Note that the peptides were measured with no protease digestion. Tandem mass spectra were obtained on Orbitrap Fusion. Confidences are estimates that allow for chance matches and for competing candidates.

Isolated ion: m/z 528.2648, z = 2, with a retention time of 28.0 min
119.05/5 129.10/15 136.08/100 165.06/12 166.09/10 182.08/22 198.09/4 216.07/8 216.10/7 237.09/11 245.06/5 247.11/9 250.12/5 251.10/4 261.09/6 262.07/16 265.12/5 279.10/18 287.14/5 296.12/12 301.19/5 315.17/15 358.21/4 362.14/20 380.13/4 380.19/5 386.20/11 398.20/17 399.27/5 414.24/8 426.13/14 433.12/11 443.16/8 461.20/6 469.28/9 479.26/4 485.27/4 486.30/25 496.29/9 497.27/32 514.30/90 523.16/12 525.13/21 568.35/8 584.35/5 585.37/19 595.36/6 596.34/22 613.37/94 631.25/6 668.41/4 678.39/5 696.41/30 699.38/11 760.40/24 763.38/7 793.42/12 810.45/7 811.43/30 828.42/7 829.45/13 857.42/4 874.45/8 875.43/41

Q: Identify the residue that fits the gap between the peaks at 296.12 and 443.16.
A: The distance between the peaks is 147.04, which fits the residue mass of methionine (M) with oxidation, 147.04.

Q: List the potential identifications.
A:
- KATNVVM(+15.99)NY [very high]

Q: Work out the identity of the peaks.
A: 182.08 -> y1 | 296.12 -> y2 | 443.16 -> y3 | 301.19 -> b3 | 514.30 -> b5 | 613.37 -> b6 | 760.40 -> b7 | 874.45 -> b8 | 279.10 -> y2-NH3 | 426.13 -> y3-NH3 | 398.20 -> b4-NH3 | 496.29 -> b5-H2O | 497.27 -> b5-NH3 | 595.36 -> b6-H2O | 596.34 -> b6-NH3 | 696.41 -> b7-CH4SO | 810.45 -> b8-CH4SO | 857.42 -> b8-NH3 | 486.30 -> a5 | 585.37 -> a6 | 198.09 -> internal-TN-H2O | 216.10 -> internal-TN | 247.11 -> internal-VM(+15.99) | 287.14 -> internal-ATN | 315.17 -> internal-TNV | 386.20 -> internal-ATNV | 414.24 -> internal-TNVV | 136.08 -> Y immonium

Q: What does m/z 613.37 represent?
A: The annotation at m/z 613.37 is b6, which stands for the first 6 residues (KATNVV), charge 1+.

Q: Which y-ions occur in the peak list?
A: y1, y2 and y3.